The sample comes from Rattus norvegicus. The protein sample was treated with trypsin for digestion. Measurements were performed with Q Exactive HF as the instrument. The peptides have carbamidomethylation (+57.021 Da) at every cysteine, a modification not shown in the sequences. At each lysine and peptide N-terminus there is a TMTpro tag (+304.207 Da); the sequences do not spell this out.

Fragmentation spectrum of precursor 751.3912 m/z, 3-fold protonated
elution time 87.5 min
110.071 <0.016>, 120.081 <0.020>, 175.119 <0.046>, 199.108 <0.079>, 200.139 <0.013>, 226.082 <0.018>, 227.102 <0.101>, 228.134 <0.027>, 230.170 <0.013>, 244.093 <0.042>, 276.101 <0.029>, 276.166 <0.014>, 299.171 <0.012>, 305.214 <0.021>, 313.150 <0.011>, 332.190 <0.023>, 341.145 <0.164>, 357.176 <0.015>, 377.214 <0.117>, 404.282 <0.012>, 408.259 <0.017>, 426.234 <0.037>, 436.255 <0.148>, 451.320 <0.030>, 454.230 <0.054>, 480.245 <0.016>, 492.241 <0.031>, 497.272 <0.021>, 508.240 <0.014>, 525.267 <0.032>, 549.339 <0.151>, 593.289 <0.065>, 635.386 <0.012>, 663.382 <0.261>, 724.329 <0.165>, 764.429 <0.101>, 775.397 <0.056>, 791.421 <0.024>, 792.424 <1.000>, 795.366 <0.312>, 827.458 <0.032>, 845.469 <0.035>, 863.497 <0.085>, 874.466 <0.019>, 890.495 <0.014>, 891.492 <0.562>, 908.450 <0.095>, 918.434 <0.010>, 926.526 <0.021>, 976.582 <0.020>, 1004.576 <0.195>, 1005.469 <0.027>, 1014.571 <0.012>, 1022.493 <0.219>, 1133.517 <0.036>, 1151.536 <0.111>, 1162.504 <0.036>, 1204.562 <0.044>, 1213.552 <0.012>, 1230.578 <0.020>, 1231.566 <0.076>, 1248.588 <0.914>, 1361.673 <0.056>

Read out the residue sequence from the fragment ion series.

The precursor ion (m/z 751.3912, charge 3+) has a neutral mass of 2251.152 Da.

For the y series, read from the C-terminus and start from water plus a proton (19.018):
y1 175.119: +156.101 = R
y2 276.166: +101.047 = T
y3 377.214: +101.048 = T
y4 492.241: +115.027 = D
y5 593.289: +101.048 = T
y6 724.329: +131.040 = M
y7 795.366: +71.037 = A
y8 908.450: +113.084 = L/I
y9 1022.493: +114.043 = N
y10 1151.536: +129.043 = E
y11 1248.588: +97.052 = P
y12 1361.673: +113.085 = L/I
What is left from the last y ion to MH+: 890.49 = a gap, left open

In the b series, reading runs from the N-terminus and begins at a proton (1.007):
b1 436.255: +435.248 = M with the terminal +304.21
b2 549.339: +113.084 = L/I
b3 663.382: +114.043 = N
b4 792.424: +129.042 = E
b5 891.492: +99.068 = V
b6 1004.576: +113.084 = L/I

matched_peptide = MLNEVIPENLAMTDTTR; calculated_mass = 2251.151 Da. These steps cannot tell L from I.

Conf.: 99%
Fragment assignments:
y1: 175.12
internal PE-CO: 199.11
internal LN-CO: 200.14
internal NE-H2O: 226.08
internal PE: 227.10
internal LN: 228.13
internal NE: 244.09
y2: 276.17
internal NLA: 299.17
tag ion: 305.21
internal PEN: 341.15
internal LNE: 357.18
y3: 377.21
a1: 408.26
b1: 436.26
internal IPEN: 454.23
y4: 492.24
internal PENLA: 525.27
b2: 549.34
y5: 593.29
a3: 635.39
b3: 663.38
y6: 724.33
a4: 764.43
b4-NH3: 775.40
b4: 792.42
y7: 795.37
a5: 863.50
b5-NH3: 874.47
b5: 891.49
y8: 908.45
a6: 976.58
b6: 1004.58
y9-NH3: 1005.47
y9: 1022.49
y10-H2O: 1133.52
y10: 1151.54
y11-H2O: 1230.58
y11-NH3: 1231.57
y11: 1248.59
y12: 1361.67